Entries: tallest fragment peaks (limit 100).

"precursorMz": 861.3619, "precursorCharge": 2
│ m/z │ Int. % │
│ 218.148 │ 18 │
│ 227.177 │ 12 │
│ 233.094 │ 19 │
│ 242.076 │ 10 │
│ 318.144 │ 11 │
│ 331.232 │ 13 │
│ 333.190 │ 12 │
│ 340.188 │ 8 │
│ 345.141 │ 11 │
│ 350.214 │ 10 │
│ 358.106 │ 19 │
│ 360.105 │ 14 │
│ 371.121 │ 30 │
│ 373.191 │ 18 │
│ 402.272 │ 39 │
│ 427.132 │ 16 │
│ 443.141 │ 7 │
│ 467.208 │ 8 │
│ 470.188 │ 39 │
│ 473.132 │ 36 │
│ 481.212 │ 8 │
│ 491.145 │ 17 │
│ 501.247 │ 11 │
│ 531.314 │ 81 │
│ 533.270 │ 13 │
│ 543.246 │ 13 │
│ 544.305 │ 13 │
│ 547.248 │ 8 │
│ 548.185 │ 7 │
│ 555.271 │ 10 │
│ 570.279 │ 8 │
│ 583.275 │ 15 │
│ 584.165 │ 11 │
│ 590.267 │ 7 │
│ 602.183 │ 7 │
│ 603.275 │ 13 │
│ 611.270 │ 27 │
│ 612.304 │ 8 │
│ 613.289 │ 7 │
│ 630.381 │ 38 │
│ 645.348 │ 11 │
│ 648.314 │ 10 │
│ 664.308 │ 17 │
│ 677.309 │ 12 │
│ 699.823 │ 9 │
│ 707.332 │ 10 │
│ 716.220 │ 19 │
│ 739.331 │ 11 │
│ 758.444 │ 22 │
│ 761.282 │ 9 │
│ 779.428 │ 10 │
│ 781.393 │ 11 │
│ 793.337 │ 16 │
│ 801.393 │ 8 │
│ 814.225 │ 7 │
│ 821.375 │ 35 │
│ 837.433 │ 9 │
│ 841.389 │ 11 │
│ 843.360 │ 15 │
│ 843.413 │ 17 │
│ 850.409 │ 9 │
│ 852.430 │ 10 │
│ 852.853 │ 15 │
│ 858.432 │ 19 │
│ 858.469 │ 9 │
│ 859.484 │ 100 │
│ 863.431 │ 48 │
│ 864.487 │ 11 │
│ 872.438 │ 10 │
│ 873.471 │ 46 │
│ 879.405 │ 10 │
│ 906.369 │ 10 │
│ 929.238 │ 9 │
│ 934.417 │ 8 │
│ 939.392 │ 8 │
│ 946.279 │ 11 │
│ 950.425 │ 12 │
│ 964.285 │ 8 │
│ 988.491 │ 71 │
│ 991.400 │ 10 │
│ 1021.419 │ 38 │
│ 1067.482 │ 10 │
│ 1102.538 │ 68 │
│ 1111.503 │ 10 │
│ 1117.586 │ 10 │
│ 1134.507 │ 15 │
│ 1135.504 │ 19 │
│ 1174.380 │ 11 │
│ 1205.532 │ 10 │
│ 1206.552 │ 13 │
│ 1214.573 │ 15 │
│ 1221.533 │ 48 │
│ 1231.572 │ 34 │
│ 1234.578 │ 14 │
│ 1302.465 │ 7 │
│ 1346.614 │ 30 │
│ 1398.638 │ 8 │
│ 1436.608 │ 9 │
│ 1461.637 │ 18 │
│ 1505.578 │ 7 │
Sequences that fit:
1) EMDDENDDQVEALAK: 0.99
Elemental formula: C68H108N18O32S
Calculated mass: 1720.7098 Da
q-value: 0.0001
Order taken from the database: E1-M2, A14-K15
Peak assignments: {"218.148": "y2 +AK", "331.232": "y3 +L", "402.272": "y4 +A", "531.314": "y5 +E", "630.381": "y6 +V", "758.444": "y7 +Q", "873.471": "y8 +D", "988.491": "y9 +D", "1102.538": "y10 +N", "1231.572": "y11 +E", "1346.614": "y12 +D", "1461.637": "y13 +D", "491.145": "b4", "964.285": "b8", "1214.573": "y11-17", "358.106": "b3-18", "473.132": "b4-18", "602.183": "b5-18", "716.220": "b6-18", "946.279": "b8-18", "1174.380": "b10-17", "1302.465": "b11-18", "233.094": "a2", "852.853": "parent-17^2", "360.105": "int(DDE)"}

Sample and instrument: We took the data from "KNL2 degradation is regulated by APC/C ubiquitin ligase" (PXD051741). The biological source of the sample is Arabidopsis thaliana. Conditions of this sample: extract: IgG bead affinity purification, in-gel tryptic digest. The peptides result from digestion with trypsin. Mass spectrometer used: maXis.